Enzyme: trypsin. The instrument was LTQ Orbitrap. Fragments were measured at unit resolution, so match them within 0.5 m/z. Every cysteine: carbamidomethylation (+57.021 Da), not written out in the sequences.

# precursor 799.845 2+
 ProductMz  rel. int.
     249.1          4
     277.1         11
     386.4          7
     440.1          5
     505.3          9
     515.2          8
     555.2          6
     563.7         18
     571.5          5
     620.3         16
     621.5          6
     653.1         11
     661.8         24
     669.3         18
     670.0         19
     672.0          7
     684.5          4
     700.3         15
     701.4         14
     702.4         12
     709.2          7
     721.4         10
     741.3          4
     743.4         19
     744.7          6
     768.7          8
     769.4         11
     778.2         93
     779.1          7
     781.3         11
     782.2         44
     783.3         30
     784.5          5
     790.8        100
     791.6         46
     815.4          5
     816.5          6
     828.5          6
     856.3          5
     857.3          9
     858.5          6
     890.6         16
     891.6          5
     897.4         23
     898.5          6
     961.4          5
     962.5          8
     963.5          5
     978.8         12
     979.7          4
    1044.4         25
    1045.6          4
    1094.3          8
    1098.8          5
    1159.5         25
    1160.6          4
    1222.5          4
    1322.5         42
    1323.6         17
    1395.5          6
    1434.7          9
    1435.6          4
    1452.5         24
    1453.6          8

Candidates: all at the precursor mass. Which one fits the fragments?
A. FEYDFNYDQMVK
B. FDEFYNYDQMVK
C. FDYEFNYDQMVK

The answer is A, FEYDFNYDQMVK.

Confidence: 99%
Annotated peaks: 249.1 a2, 277.1 b2, 440.1 b3, 505.3 y4, 555.2 b4, 620.3 y5, 621.5 y5 iso1, 661.8 y10 2+, 783.3 y6, 784.5 y6 iso1, 790.8 precursor-H2O 2+, 816.5 b6, 897.4 y7, 898.5 y7 iso1, 961.4 b7-H2O, 962.5 b7-NH3, 963.5 b7-NH3 iso1, 1044.4 y8, 1045.6 y8 iso1, 1094.3 b8, 1159.5 y9, 1160.6 y9 iso1, 1222.5 b9, 1322.5 y10, 1323.6 y10 iso1, 1452.5 b11, 1453.6 b11 iso1